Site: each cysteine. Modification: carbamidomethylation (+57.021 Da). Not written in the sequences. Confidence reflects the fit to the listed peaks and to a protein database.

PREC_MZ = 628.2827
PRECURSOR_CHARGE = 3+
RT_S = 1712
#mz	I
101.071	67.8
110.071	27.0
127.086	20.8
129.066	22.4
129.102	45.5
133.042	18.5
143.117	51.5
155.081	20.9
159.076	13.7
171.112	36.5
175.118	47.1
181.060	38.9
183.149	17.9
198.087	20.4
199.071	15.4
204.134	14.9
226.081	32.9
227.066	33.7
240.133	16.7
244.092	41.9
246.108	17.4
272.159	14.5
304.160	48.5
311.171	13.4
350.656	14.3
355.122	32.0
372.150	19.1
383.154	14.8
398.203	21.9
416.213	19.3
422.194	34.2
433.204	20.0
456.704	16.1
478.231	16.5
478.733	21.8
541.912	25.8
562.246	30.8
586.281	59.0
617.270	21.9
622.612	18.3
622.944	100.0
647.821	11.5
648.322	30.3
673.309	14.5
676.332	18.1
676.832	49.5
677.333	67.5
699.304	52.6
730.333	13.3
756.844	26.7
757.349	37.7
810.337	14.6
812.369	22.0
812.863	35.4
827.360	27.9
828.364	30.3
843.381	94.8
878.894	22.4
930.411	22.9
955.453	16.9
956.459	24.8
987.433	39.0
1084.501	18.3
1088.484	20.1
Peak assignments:
a1: 101.07
imm. H: 110.07
imm. C(cam): 133.04
y1: 175.12
b2-H2O: 226.08
b2-NH3: 227.07
b2: 244.09
y2: 304.16
b3-NH3: 355.12
b3: 372.15
y3: 433.20
y7 2+: 478.23
y4: 562.25
y10 2+: 647.82
y11 2+: 676.33
y5: 699.30
y6-NH3: 810.34
y6: 827.36
y7: 955.45
y8: 1084.50
Putative peptide: QDQCGPLEKQHEEER (99%)
PTMs: only the fixed ones
Chemical formula: C75H119N25O30S
Calculated monoisotopic mass: 1881.8275 Da
Precursor error: -0.7 ppm
Matched intensity: 31%
Source protein: Lipocalin/cytosolic fatty-acid binding domain-containing protein (LOC100050100, A0A9L0RPN5)
Species: Equus caballus
Order taken from the database: Q1-D2, P6-L7

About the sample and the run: The sample is from Equus caballus. Sample conditions: material: pregnant mare serum gonadotropin product; product: company D. Protein digestion was performed with trypsin. Source instrument: Q Exactive.